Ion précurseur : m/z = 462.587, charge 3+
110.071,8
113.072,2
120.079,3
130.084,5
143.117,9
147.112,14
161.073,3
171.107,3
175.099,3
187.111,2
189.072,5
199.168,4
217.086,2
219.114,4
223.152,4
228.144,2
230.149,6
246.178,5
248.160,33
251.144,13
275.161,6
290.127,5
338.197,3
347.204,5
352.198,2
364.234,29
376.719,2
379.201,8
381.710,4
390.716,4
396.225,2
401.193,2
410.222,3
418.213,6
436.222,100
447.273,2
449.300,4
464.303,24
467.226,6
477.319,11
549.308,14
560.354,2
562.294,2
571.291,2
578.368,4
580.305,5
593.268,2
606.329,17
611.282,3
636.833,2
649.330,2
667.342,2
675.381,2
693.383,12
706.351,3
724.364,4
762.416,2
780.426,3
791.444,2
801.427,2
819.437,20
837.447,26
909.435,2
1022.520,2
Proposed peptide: LLHITDSGIGMTK
Confidence: 99%
Modifications: none
Calculated monoisotopic mass: 1384.7384 Da
Matched intensity: 70%
Bonds covered: 11 of 12
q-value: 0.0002
Neutral mass: 1384.739 Da
Order taken from the database: L2-H3
Marked peaks: immonium H at 110.071, y1-NH3 at 130.084, y1 at 147.112, y2-H2O at 230.149, y2 at 248.160, b6-H2O(2+) at 338.197, b6(2+) at 347.204, int HIT at 352.198, b3 at 364.234, y3 at 379.201, b7-H2O(2+) at 381.710, b7(2+) at 390.716, b8-H2O(2+) at 410.222, y4-H2O at 418.213, y4 at 436.222, int HITD at 467.226, b4 at 477.319, y5 at 549.308, b5-H2O at 560.354, y11-H2O(2+) at 571.291, b5 at 578.368, y6 at 606.329, y12(2+) at 636.833, b6-H2O at 675.381, b7-H2O at 762.416, b7 at 780.426, b8-H2O at 819.437, b8 at 837.447, y9 at 909.435, y10 at 1022.520

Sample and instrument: The sample material stems from Heligmosomoides polygyrus bakeri. L4 larvae collected 6 days post infection, cultured in vitro by sex; excretory-secretory proteins trypsin digested; LC-MS/MS on LTQ Orbitrap Elite (HCD); Mascot search against NCBInr Nematoda. The digestion used trypsin. Which instrument? LTQ Orbitrap Elite.